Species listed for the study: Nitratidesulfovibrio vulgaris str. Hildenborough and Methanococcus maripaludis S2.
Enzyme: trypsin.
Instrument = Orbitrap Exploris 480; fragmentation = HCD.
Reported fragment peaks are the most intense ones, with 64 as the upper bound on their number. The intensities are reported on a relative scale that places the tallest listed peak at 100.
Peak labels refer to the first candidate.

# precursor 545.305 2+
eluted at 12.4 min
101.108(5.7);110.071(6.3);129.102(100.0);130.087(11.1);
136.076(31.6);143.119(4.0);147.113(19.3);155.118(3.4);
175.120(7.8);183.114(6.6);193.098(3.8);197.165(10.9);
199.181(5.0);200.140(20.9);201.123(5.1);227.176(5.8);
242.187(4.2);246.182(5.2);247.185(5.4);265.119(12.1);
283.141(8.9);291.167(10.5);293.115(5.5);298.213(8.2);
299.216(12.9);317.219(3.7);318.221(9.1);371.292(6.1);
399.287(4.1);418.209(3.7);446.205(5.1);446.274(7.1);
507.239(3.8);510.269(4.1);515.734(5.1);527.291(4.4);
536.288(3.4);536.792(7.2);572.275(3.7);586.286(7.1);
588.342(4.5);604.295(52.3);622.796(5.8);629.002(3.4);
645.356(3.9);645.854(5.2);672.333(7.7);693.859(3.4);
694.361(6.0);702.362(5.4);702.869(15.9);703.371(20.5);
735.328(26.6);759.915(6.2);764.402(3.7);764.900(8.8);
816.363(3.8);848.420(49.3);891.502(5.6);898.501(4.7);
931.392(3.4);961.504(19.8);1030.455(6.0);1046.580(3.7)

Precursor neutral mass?
1088.595 Da, where the mass equals 2 times (m/z − 1.00728).

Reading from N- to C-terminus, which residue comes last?
K, that is, lysine.

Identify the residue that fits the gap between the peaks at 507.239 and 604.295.
With a residue mass of 97.053, proline (P) matches the gap of 97.056.

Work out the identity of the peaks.
147.113  y1
291.167  y3
507.239  y5
604.295  y6
848.420  y8
961.504  y9
242.187  b2
129.102  y1-H2O
130.087  y1-NH3
586.286  y6-H2O
101.108  a1
536.792  parent-NH3^2

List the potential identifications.
KIIMPTDGSK
Match confidence: 99%

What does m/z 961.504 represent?
Assignment for m/z 961.504: y9, i.e. the last 9 residues (IIMPTDGSK), charge 1+.

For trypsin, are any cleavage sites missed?
The peptide has 1, after K1.

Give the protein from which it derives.
Universal stress protein (Usp) (MMP0585, Q6LZN9, Methanococcus maripaludis), residues 5 to 14.

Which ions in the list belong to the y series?
y1, y3, y5, y6, y8 and y9.